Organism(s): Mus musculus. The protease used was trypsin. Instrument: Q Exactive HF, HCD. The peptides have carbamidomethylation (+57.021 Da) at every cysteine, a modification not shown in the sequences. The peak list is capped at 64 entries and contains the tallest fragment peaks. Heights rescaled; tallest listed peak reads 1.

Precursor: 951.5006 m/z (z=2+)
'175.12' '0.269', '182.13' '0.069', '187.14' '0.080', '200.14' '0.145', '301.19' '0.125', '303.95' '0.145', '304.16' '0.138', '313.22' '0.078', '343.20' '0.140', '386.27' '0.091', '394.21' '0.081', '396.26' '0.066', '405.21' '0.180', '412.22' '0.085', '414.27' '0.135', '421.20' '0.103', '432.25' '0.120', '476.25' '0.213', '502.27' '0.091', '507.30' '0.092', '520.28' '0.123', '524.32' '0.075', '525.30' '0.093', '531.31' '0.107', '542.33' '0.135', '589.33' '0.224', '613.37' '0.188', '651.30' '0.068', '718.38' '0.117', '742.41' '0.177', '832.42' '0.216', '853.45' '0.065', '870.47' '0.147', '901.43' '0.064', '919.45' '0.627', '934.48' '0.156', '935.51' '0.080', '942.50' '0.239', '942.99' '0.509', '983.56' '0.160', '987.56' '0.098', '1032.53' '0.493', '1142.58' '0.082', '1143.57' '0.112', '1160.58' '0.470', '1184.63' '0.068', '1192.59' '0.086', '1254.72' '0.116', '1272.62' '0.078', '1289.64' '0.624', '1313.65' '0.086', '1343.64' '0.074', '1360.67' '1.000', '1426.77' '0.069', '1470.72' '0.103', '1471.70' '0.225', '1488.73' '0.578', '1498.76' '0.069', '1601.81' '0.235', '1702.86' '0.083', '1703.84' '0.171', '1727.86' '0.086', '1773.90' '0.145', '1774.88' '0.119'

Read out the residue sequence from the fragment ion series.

The 2+ precursor ion, m/z 951.5006, has neutral mass 1900.987 Da.

y series from the C-terminal end, starting value H2O + H+ (19.018):
y1 175.12: +156.10 = R
y2 304.16: +129.04 = E
y3 405.21: +101.05 = T
y4 476.25: +71.04 = A
y5 589.33: +113.08 = L/I
y6 718.38: +129.05 = E
y7 832.42: +114.04 = N
y8 919.45: +87.03 = S
y9 1032.53: +113.08 = L/I
y10 1160.58: +128.05 = Q
y11 1289.64: +129.06 = E
y12 1360.67: +71.03 = A
y13 1488.73: +128.06 = Q
y14 1601.81: +113.08 = L/I
y15 1702.86: +101.05 = T
y16 1773.90: +71.04 = A
Remaining mass between the last y ion and MH+: 128.09 = K

b series, N-terminal residue first, counted from a proton (1.007):
b2 200.14: +199.13 = maybe A + K; order not shown
b3 301.19: +101.05 = T
b4 414.27: +113.08 = L/I
b5 542.33: +128.06 = Q
b6 613.37: +71.04 = A
b7 742.41: +129.04 = E
b8 870.47: +128.06 = Q
b9 983.56: +113.09 = L/I
b11 1184.63: +201.07 = maybe N + S; order not shown
b12 1313.65: +129.02 = E
b 1727.86: +414.21 = an open gap
Delta (MH+ - H2O - last b): 156.12 = R

The assignment is KATLQAEQLSNELATER, and calculation gives its mass as 1900.985 Da. The ladders do not distinguish L from I.

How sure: 0.99
Peak identities: y1 = 175.12; b2-H2O = 182.13; b2 = 200.14; b3 = 301.19; y2 = 304.16; internal TLQ = 343.20; a4 = 386.27; b4-H2O = 396.26; y3 = 405.21; b4 = 414.27; y4 = 476.25; b5-H2O = 524.32; b5-NH3 = 525.30; b5 = 542.33; y5 = 589.33; b6 = 613.37; y6 = 718.38; b7 = 742.41; y7 = 832.42; b8-NH3 = 853.45; b8 = 870.47; y8-H2O = 901.43; y8 = 919.45; precursor-H2O²⁺ = 942.50; precursor-NH3²⁺ = 942.99; b9 = 983.56; y9 = 1032.53; y10-H2O = 1142.58; y10-NH3 = 1143.57; y10 = 1160.58; b11 = 1184.63; y11-NH3 = 1272.62; y11 = 1289.64; b12 = 1313.65; y12-NH3 = 1343.64; y12 = 1360.67; b13 = 1426.77; y13-H2O = 1470.72; y13-NH3 = 1471.70; y13 = 1488.73; y14 = 1601.81; y15 = 1702.86; b16 = 1727.86; y16 = 1773.90